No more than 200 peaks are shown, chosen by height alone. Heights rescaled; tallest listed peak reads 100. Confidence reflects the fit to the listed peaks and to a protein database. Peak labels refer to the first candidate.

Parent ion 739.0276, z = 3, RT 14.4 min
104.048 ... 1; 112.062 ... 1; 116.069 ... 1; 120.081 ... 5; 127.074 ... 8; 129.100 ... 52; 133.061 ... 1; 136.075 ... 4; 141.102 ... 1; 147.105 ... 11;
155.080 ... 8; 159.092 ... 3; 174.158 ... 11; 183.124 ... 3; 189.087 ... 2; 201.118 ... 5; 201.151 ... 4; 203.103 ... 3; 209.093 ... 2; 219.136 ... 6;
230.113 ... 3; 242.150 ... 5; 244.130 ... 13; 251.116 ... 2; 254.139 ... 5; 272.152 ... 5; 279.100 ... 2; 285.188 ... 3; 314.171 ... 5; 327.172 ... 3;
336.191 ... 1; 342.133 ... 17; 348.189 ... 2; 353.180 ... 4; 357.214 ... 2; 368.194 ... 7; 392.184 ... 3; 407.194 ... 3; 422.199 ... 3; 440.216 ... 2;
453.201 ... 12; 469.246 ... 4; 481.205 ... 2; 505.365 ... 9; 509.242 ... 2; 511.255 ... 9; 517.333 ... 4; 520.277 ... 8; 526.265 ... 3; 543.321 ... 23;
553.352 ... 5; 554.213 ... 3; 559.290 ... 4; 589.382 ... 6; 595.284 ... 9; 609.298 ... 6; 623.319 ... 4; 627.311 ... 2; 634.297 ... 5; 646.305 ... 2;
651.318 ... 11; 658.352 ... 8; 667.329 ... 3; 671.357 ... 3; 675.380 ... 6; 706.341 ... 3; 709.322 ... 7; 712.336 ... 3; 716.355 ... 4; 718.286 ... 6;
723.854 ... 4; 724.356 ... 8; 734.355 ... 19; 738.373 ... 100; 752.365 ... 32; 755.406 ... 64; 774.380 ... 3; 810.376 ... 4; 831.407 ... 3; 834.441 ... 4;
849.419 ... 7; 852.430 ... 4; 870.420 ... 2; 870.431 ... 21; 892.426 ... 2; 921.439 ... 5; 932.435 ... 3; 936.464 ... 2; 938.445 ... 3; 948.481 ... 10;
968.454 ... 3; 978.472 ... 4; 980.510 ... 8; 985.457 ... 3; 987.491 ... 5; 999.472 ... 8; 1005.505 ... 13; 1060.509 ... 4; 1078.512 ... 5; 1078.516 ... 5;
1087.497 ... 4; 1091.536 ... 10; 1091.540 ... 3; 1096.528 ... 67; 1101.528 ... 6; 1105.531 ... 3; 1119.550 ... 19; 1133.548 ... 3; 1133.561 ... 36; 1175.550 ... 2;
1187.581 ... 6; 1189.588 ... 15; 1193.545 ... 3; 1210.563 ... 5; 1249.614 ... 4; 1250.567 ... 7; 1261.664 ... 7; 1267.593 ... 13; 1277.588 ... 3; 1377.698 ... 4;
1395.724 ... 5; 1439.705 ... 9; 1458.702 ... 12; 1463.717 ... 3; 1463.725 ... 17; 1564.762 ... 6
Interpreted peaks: 136.075 is imm. Y, 244.130 is b2, 279.100 is int(DY), 368.194 is int(PVGN), 392.184 is int(DYI), 407.194 is b3, 481.205 is int(PDGPN), 509.242 is int(YIMT), 520.277 is b4, 543.321 is y5, 554.213 is int(PEDPD), 609.298 is int(PDGPNK), 623.319 is a5, 634.297 is y12 2+, 651.318 is b5, 658.352 is y6, 723.854 is y14-NH3 2+, 734.355 is b6-H2O, 752.365 is b6, 755.406 is y7, 831.407 is b7-H2O, 849.419 is b7, 852.430 is y8-H2O, 870.431 is y8, 948.481 is b8, 987.491 is b9-H2O, 999.472 is y9, 1005.505 is b9, 1078.516 is y10-H2O, 1096.528 is y10, 1119.550 is b10, 1193.545 is y11-NH3, 1210.563 is y11, 1250.567 is y12-NH3, 1267.593 is y12, 1463.717 is y14, 1564.762 is y15
Candidate peptides:
1. KDYIMTPVGNPEDPDGPNKK: almost certain
Modified residues: none | Molecular formula: C96H151N25O33S | Error: -0.8 ppm | Share of listed intensity explained: 41%

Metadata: Proteins were digested with trypsin.